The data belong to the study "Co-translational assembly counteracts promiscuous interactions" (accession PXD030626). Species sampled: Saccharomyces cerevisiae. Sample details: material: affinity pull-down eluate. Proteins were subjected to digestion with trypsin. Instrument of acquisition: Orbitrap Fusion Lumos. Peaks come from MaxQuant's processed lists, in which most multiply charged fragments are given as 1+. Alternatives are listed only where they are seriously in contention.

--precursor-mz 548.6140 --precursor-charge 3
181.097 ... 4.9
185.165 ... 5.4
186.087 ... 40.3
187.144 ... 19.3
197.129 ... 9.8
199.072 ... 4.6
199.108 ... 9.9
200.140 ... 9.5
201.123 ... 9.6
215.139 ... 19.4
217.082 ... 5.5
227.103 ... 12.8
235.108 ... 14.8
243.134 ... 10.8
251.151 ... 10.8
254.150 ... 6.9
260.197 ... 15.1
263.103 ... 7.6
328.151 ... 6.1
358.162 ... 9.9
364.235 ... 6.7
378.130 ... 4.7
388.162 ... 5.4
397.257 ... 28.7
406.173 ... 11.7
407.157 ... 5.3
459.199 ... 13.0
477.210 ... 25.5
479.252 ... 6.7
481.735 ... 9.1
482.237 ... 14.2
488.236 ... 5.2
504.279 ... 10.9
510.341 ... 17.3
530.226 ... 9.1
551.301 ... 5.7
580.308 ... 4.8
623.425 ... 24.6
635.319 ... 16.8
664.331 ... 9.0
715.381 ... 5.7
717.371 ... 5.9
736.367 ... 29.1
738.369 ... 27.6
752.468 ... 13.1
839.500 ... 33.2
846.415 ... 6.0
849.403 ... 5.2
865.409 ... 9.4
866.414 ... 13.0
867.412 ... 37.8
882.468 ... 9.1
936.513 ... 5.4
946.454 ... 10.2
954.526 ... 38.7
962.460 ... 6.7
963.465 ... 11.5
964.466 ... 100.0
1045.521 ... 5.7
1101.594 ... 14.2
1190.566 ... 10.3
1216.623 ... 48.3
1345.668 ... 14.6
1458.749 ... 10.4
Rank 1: GQLEDFDSELIHLK
Confidence in the match: almost certain
Modified residues: none
Elemental formula: C73H114N18O25
Error: -0.0 ppm
Intensity explained: 36%
Bonds covered: 11 of 13
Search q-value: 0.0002
From protein: Structural maintenance of chromosomes protein 3 (SMC3, P47037)
Peak identities:
b2: 186.09
y2: 260.20
int. LED: 358.16
int. LIH: 364.24
int. DFD: 378.13
y3: 397.26
y4: 510.34
y9++: 551.30
y5: 623.43
y11-H2O++: 664.33
y6: 752.47
y7: 839.50
y8-H2O: 936.51
y8: 954.53
y9: 1101.59
y10: 1216.62
y11: 1345.67
y12: 1458.75